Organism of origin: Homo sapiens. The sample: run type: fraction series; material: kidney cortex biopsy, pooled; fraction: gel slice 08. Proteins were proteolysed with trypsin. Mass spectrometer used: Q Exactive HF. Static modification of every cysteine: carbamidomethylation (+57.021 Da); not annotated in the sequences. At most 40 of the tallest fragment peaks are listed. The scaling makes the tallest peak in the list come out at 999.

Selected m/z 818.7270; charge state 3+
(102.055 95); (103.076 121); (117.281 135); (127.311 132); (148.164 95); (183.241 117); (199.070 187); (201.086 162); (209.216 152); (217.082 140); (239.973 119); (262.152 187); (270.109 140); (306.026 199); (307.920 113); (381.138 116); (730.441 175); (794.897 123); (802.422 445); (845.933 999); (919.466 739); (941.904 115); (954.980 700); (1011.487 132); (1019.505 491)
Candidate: EASEEAFSGSAQPRPPSVVHESR
Confidence: 90%
Modified residues: none
Theoretical neutral mass: 2453.1571 Da
Mass error: +0.8 ppm
Intensity explained: 70%
Bond coverage: 7 of 22
Source protein: 2-oxoglutarate dehydrogenase-like, mitochondrial (OGDHL, Q9ULD0)
Organism: Homo sapiens
Observed mass: 2453.159 Da
Order not fixed by the main ion series: E1-A2, S3-E4, G9-E21, S22-R23
Annotated peaks:
- y16 2+, 845.933
- y17 2+, 919.466
- y18 2+, 954.980
- y19 2+, 1019.505
- y15 2+, 802.422
- int SE-H2O, 199.070
- y2, 262.152
- b2, 201.086
- b3-H2O, 270.109
- int SE, 217.082
- a1, 102.055